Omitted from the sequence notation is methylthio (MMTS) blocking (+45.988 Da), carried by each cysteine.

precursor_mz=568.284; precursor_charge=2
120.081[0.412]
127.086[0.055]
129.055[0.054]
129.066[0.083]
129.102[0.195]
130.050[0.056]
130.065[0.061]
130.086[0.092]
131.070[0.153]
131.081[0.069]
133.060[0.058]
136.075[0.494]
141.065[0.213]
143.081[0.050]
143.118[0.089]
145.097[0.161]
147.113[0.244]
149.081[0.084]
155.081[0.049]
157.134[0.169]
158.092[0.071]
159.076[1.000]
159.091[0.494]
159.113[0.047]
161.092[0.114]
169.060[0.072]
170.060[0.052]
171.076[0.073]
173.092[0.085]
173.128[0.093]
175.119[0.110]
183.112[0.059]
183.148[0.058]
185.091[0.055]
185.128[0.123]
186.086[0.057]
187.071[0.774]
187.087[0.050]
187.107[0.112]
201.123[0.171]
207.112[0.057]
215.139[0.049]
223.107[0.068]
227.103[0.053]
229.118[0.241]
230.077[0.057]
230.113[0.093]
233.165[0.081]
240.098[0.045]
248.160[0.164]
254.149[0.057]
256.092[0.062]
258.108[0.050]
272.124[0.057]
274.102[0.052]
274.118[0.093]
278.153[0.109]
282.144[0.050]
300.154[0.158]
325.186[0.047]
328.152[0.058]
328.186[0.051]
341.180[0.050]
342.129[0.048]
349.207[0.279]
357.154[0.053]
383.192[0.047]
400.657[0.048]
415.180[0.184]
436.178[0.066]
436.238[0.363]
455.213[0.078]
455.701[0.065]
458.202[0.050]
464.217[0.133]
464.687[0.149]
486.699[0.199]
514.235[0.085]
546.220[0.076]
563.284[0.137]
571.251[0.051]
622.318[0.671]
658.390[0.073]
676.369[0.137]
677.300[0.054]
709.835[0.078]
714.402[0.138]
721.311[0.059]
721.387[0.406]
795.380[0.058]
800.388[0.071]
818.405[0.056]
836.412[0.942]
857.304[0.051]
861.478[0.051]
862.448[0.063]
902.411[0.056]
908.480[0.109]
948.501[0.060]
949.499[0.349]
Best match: DALDVWSTTK
Conf.: 99%
Calculated mass: 1134.5557 Da; Intensity explained: 53%; Taxon: Marchantia polymorpha; Observed mass: 1134.553 Da
Peak identities:
- 129.102: y1-H2O
- 130.086: y1-NH3
- 147.113: y1
- 157.134: int. AL-CO
- 159.076: a2
- 159.091: imm. W
- 169.060: b2-H2O
- 185.128: int. AL
- 187.071: b2
- 201.123: int. LD-CO
- 229.118: int. LD
- 248.160: y2
- 274.118: int. WS
- 282.144: b3-H2O
- 300.154: b3
- 328.186: int. LDV
- 349.207: y3
- 415.180: b4
- 436.238: y4
- 622.318: y5
- 721.387: y6
- 818.405: y7-H2O
- 836.412: y7
- 949.499: y8

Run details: The sample was obtained from Marchantia polymorpha. The protease here was trypsin. Fragmentation was carried out by HCD, with Orbitrap Exploris 480 as the instrument.